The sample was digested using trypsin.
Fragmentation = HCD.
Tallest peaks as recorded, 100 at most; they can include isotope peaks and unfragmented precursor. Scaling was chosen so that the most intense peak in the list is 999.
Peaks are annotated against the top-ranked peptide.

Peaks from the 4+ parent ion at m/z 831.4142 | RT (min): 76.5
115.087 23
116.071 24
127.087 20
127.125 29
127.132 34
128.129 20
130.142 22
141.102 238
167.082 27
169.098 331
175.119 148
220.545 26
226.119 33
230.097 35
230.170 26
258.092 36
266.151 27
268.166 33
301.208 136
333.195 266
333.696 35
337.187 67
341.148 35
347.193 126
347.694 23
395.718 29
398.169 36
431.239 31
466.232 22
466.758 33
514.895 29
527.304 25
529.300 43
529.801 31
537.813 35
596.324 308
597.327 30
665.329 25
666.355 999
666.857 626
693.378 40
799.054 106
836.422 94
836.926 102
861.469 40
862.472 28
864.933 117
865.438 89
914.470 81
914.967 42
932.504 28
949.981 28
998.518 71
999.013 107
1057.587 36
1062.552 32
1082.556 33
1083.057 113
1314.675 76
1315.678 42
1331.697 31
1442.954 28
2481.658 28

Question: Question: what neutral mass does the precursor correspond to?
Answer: 3321.628 Da [(m/z − 1.00728) × 4].

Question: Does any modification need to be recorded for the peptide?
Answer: Yes, as follows: a TMT 6/10/11-plex tag on the N-terminus, phosphorylation on S4 and carbamidomethylation on C21.

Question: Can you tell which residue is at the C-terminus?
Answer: The residue is arginine (R).

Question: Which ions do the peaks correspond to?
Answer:
ion	m/z
tag reporter	127.125
tag reporter	127.132
tag reporter	128.129
tag reporter	130.142
PA-28 internal	141.102
PA internal	169.098
y1	175.119
QP internal	226.119
PC(+57.02)-28 internal	230.097
cleaved tag	230.170
PC(+57.02) internal	258.092
PPA internal	266.151
PAV internal	268.166
b1	301.208
PPAA internal	337.187
PAGD internal	341.148
PPAAE internal	466.232
b3	527.304
y9-17(2+)	529.300
y9-17(2+) iso1	529.801
y9(2+)	537.813
b4-98	596.324
b4-98 iso1	597.327
y11(2+)	666.355
y11(2+) iso1	666.857
b5-98	693.378
y15(2+)	836.422
y15(2+) iso1	836.926
b7-98	861.469
b7-98 iso1	862.472
y16(2+)	864.933
y16(2+) iso1	865.438
y17(2+)	914.470
y17(2+) iso1	914.967
b8-98	932.504
y18(2+)	949.981
y19(2+)	998.518
y19(2+) iso1	999.013
y9-17	1057.587
y21(2+)	1082.556
y11-17	1314.675
y11-17 iso1	1315.678
y11	1331.697

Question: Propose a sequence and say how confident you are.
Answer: (+229.16)-APES(+79.97)PPAAEPAPAVGPAGDPC(+57.02)PPRQPQPVR (0.99)

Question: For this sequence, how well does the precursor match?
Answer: Referenced to the computed m/z of 831.4115, the error is +3.3 ppm.

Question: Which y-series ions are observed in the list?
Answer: y1, y9, y11, y15, y16, y17, y18, y19 and y21.

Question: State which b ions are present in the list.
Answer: b1 and b3.

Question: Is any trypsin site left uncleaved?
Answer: 1: after R24.